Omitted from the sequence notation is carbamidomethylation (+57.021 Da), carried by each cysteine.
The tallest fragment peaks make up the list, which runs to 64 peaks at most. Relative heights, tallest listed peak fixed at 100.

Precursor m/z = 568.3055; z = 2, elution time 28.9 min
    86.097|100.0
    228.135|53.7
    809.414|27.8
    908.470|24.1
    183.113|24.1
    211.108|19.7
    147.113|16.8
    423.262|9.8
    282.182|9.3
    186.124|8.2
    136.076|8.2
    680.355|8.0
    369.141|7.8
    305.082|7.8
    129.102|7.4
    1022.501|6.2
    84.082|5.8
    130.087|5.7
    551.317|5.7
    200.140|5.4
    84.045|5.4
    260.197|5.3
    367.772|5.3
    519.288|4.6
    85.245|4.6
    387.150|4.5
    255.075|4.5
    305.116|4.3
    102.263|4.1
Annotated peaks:
- y1, 147.11
- y2, 260.20
- y3, 423.26
- y4, 551.32
- y5, 680.36
- y6, 809.41
- y7, 908.47
- y8, 1022.50
- b2, 228.14
- y1-H2O, 129.10
- y1-NH3, 130.09
- b2-NH3, 211.11
- a2, 200.14
- int. EEQ-H2O, 369.14
- int. EEQ, 387.15
- imm(E-H2O), 84.05
- imm(K-NH3), 84.08
- imm(L/I), 86.10
- imm(Y), 136.08
Ranked matches:
- LNVEEQYLK 99%
Mods: none
Monoisotopic mass: 1134.5921 Da
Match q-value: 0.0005
Neutral mass: 1134.596 Da
Order not shown by the fragments: none

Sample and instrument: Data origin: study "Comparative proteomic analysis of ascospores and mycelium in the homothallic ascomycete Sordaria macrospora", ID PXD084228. The sample was prepared from Sordaria macrospora. Experimental condition: genotype: wild type; medium: SWG medium. Digested with trypsin. Instrument: Q Exactive HF (fragmentation by HCD).